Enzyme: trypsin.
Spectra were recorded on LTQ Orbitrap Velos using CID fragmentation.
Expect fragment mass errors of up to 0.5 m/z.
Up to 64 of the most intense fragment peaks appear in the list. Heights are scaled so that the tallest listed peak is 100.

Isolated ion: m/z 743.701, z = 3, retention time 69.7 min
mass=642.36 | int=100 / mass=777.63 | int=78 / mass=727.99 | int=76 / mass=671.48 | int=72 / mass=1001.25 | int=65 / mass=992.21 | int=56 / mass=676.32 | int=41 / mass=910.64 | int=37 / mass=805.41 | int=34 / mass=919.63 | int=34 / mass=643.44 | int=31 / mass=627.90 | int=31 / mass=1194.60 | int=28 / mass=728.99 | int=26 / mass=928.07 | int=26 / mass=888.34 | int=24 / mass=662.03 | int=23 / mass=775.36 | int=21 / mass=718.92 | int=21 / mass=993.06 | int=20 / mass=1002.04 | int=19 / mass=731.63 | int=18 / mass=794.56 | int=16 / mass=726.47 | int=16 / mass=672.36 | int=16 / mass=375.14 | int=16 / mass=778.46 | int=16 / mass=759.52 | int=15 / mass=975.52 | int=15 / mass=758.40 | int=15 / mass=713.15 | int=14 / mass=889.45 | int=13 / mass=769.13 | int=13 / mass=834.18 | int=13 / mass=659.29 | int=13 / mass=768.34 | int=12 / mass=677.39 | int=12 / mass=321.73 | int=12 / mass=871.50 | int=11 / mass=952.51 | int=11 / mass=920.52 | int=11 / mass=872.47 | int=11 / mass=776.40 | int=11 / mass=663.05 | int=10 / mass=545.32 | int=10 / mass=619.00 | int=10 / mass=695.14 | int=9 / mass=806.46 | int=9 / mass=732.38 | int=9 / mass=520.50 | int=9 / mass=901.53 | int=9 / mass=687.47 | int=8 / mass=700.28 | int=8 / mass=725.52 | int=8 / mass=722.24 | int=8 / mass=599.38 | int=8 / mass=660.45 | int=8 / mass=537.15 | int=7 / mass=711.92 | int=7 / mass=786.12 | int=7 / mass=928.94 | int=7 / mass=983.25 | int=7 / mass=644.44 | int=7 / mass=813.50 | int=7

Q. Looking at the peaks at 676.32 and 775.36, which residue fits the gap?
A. Observed 99.04, residue mass 99.07, matched to valine (V).

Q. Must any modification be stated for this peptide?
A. Yes, this peptide carries oxidation on M14.

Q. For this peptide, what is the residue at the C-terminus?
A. Arginine, R.

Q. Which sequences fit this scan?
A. DLYGNIVLSGGSTM[Oxidation]FPSIADR
Confidence: 99%

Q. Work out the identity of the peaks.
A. 777.63 is y15++, 727.99 is y14++, 671.48 is y13++, 1001.25 is y19++, 676.32 is b6, 805.41 is y7, 919.63 is y18++, 627.90 is y12++, 888.34 is b8, 775.36 is b7, 975.52 is b9, 758.40 is b7-NH3, 713.15 is b14++, 889.45 is b8 isotope, 834.18 is y16++, 659.29 is b6-NH3, 677.39 is b6 isotope, 871.50 is b8-NH3, 952.51 is y8, 776.40 is b7 isotope, 545.32 is b11++ or b5-H2O, 806.46 is y7 isotope, 599.38 is y11++

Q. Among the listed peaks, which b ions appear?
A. b6, b7, b8, b9 and b14.